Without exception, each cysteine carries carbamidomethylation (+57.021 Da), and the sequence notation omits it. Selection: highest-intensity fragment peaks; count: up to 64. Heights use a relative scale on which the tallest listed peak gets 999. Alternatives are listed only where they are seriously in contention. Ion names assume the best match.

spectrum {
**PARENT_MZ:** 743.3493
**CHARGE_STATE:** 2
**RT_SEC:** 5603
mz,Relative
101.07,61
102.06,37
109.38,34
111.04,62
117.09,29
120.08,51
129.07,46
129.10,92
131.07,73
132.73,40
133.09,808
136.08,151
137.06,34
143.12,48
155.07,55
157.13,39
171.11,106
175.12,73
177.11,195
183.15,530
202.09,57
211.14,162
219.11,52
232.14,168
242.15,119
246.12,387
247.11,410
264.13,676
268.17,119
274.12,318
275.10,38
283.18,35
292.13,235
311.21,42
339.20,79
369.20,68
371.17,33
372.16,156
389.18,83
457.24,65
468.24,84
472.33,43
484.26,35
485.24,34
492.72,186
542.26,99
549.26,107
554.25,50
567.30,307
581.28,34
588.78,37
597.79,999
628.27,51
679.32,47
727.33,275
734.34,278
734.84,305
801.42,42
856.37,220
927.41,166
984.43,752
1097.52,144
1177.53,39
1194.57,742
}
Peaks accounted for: a1 (101.07); Imm-E (102.06); int GA (129.07); Imm-Y (136.08); int IG-CO (143.12); int IG (171.11); y1 (175.12); int PI-CO (183.15); int PI (211.14); y2 (232.14); int IGA (242.15); a2 (264.13); int PIG (268.17); b2-H2O (274.12); b2-NH3 (275.10); b2 (292.13); int PIGA (339.20); y3 (369.20); b3-H2O (371.17); b3-NH3 (372.16); b3 (389.18); int PIGAE (468.24); b4-H2O (484.26); b4-NH3 (485.24); y9 2+ (492.72); b5-NH3 (542.26); y10 2+ (549.26); y5 (567.30); y11-H2O 2+ (588.78); y11 2+ (597.79); int PIGAEC (628.27); y12 2+ (679.32); y6 (727.33); precursor-H2O 2+ (734.34); precursor-NH3 2+ (734.84); y7 (856.37); y8 (927.41); y9 (984.43); y10 (1097.52); y11-NH3 (1177.53); y11 (1194.57)
Peptide: QYPIGAECPTHGR, probability 0.99
Modified residues: only the fixed ones
Elemental formula: C63H96N20O20S
Order taken from the database: P9-T10

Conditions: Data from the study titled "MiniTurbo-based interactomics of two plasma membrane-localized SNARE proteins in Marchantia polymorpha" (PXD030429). The analysed material came from Marchantia polymorpha. The enzyme used for digestion was trypsin. The fragmentation method was HCD, and the measurements were made on Q Exactive.